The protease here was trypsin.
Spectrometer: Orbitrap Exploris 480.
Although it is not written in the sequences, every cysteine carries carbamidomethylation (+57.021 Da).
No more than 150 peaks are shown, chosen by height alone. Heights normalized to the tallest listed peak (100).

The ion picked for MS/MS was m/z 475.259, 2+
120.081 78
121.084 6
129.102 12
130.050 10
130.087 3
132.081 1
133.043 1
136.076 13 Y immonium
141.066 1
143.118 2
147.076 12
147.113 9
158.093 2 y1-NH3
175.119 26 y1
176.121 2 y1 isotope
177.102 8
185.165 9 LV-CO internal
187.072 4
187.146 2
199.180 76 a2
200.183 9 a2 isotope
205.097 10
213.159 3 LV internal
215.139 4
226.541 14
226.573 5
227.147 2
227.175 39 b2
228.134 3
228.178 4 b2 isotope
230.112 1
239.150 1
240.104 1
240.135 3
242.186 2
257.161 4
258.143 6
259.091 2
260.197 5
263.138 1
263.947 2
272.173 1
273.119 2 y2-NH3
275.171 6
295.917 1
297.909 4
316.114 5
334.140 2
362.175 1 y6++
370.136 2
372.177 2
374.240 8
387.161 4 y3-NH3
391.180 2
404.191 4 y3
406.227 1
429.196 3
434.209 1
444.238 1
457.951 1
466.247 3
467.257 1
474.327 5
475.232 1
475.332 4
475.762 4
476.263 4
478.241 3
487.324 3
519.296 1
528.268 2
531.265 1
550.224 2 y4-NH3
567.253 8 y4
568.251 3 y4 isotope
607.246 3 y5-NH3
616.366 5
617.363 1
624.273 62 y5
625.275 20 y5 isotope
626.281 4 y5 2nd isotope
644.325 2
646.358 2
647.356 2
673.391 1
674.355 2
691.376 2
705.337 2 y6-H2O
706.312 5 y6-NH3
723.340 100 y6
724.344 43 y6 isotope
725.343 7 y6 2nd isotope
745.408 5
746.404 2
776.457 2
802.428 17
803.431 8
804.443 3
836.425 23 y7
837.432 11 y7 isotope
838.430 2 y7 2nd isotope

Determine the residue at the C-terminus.
Residue: arginine (R).

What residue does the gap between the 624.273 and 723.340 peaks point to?
They sit 99.067 apart, and that matches valine (V) (residue mass 99.068).

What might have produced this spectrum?
ILVGYNDR
Reliability: 0.99
Likely interfering peptide: FGEEIVQK/2 at m/z 475.25, with 147.113 y1, 205.097 b2, 275.171 y2, 334.140 b3, 374.240 y3, 487.324 y4, 616.366 y5, 745.408 y6, 802.428 y7